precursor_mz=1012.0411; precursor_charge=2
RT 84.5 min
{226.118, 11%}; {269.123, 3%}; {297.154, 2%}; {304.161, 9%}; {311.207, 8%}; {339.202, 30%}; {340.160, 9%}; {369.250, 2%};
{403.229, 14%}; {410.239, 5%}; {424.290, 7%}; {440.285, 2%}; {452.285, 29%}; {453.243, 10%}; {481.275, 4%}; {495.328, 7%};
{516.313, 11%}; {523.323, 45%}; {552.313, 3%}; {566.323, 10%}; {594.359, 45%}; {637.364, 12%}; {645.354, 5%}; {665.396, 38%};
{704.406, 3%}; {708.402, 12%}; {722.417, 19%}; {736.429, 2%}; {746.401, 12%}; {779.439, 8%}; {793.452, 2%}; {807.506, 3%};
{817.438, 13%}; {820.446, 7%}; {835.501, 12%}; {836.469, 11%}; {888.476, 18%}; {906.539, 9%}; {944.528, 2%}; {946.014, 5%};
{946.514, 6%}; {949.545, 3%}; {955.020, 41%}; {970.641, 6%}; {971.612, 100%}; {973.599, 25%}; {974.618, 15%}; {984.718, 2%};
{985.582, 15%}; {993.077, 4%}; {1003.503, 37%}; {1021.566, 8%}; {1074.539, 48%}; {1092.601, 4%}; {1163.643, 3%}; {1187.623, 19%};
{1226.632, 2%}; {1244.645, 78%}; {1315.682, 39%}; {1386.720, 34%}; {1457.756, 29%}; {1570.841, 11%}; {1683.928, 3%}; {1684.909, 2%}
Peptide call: [+43.0058]-APGALLAAAGLADAATEIVER
Reliability: 0.99
Modifications: carbamylation on the N-terminus; Molecular formula: C87H147N25O30; Intensity explained: 62%; Bond coverage: 18 of 20; Precursor neutral mass: 2022.068 Da; Order taken from the database: P2-G3, E20-R21
What each peak is:
int. PGA 226.118
b3 269.123
y2 304.161
int. PGAL 339.202
b4 340.160
int. ALLA 369.250
y3 403.229
int. PGALL 452.285
b5 453.243
y4 516.313
int. PGALLA 523.323
b6 566.323
b7 637.364
y5 645.354
b8 708.402
y6 746.401
b9 779.439
y7 817.438
y8 888.476
y20-H2O^2 946.014
y20-NH3^2 946.514
b11 949.545
y20^2 955.020
y9 1003.503
y10 1074.539
y11 1187.623
y12-H2O 1226.632
y12 1244.645
y13 1315.682
y14 1386.720
y15 1457.756
y16 1570.841
y17 1683.928

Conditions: The analysed material came from Homo sapiens. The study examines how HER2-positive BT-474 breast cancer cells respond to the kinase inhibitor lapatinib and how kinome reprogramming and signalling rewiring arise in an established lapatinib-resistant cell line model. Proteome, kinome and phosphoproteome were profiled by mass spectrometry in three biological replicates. Experimental condition: strain: BT-474; material: cultured breast cancer cells; extract: full proteome, hydrophilic strong anion exchange fractionation; fraction: 11. The proteins underwent trypsin digestion. These are HCD spectra.